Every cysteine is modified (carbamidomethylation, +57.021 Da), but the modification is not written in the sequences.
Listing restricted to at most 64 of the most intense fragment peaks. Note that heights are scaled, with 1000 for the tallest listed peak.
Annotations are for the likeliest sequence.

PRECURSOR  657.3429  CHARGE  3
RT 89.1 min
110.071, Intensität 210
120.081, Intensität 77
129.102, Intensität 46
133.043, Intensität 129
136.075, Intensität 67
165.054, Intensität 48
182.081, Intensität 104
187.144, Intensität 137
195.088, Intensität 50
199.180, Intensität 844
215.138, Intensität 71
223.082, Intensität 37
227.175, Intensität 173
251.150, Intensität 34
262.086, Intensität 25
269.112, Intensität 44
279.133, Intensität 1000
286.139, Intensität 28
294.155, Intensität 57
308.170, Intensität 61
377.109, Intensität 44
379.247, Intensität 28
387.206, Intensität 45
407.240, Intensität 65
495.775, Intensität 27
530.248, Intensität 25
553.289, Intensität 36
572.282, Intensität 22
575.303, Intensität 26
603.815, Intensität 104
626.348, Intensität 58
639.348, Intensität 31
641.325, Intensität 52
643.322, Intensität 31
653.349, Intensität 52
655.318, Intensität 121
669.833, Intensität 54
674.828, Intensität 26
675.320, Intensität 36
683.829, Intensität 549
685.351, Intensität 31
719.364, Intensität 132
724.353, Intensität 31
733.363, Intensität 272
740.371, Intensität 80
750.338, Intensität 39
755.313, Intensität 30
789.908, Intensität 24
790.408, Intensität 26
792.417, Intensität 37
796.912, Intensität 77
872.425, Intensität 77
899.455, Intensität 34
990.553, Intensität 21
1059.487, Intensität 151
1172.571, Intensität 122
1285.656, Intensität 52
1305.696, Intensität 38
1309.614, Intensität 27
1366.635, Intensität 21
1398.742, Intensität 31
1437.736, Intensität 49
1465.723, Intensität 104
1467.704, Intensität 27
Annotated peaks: 110.07 is immonium H | 133.04 is immonium C(cam) | 136.08 is immonium Y | 182.08 is y1 | 195.09 is internal-HG | 199.18 is a2 | 227.18 is b2 | 251.15 is internal-IH | 262.09 is internal-CT | 279.13 is y2 | 286.14 is internal-DVA | 294.16 is internal-HGV | 308.17 is internal-IHG | 377.11 is internal-CTD | 387.21 is b3 | 407.24 is internal-IHGV | 572.28 is y5 | 792.42 is y15 2+ | 796.91 is b15 2+ | 872.43 is y16 2+ | 1285.66 is b12 | 1398.74 is b13
Proposed peptide: LICTDVAARGIDIHGVPY
P(correct): 0.90
Chemical formula: C87H140N24O26S; Bond coverage: 7 of 17; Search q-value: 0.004; Protein's organism: Homo sapiens; Neutral mass: 1969.007 Da; Stretches of unproven order: T4-D12, H14-G15

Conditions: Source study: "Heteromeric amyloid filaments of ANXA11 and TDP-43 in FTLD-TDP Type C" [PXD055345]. Material from Homo sapiens was analysed. The sample: material: prefrontal cortex, sarkosyl-insoluble filament extract; clinical group: FTLD-TDP type C; extract: sarkosyl-insoluble, chymotrypsin digest; fraction: 2. Enzyme: chymotrypsin. Data were collected with HCD fragmentation on Q Exactive Plus.